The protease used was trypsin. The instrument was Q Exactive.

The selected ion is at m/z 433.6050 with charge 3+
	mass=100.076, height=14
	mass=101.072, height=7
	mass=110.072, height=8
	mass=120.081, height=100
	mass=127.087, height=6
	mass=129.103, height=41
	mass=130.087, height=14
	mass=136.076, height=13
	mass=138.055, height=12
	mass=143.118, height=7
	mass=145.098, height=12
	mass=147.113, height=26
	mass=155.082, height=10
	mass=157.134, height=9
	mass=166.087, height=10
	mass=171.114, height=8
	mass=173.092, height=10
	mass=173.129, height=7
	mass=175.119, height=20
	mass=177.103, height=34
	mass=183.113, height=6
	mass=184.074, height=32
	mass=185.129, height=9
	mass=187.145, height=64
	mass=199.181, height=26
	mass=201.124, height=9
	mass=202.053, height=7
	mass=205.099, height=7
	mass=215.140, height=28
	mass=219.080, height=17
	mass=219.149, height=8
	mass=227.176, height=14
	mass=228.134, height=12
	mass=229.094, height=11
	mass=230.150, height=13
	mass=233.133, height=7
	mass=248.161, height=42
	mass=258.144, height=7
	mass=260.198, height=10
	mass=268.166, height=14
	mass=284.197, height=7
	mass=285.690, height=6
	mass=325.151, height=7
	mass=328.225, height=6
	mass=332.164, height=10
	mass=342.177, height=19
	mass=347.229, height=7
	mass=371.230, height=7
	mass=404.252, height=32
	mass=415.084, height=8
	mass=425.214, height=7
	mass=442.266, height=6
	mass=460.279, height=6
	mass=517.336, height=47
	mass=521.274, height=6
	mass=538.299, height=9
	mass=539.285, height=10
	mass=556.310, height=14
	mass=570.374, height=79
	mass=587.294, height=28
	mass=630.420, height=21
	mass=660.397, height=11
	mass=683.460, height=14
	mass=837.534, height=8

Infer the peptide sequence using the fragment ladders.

A precursor at m/z 433.6050 with charge 3+ means a neutral mass of 1297.793 Da.

y series (read from the C-terminus; start 19.018, water plus a proton):
y1 147.113: +128.095 = K
y2 248.161: +101.048 = T
y3 347.229: +99.068 = V
y4 404.252: +57.023 = G
y5 517.336: +113.084 = L/I
y6 630.420: +113.084 = L/I
What is left from the last y ion to MH+: 668.38 = an open gap

The b series goes from the N-terminus, and its starting value is a proton (1.007):
b2 215.140: +214.133 = possibly L/I + T
b3 328.225: +113.085 = L/I
b4 442.266: +114.041 = N
b5 556.310: +114.044 = N

Across the two ladders, b 556.310 to the complement of y 630.420: 113.08 = L/I

Sequence with mass gaps: <214.133>LNNLLLGVTK. Any L could be I.

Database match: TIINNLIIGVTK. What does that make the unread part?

214.133 Da is TI, whose residues add up to 214.132.
Its calculated mass is 1297.797 Da, and the precursor gives 1297.793.

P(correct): 99%
Labelled peaks:
- y1-H2O, 129.103
- y1-NH3, 130.087
- y1, 147.113
- a2, 187.145
- b2, 215.140
- y2-H2O, 230.150
- y2, 248.161
- internal GVT, 258.144
- internal IIG, 284.197
- b3, 328.225
- internal INN, 342.177
- y3, 347.229
- internal IGVT, 371.230
- y4, 404.252
- b4, 442.266
- y5, 517.336
- b5-H2O, 538.299
- b5-NH3, 539.285
- b5, 556.310
- y6, 630.420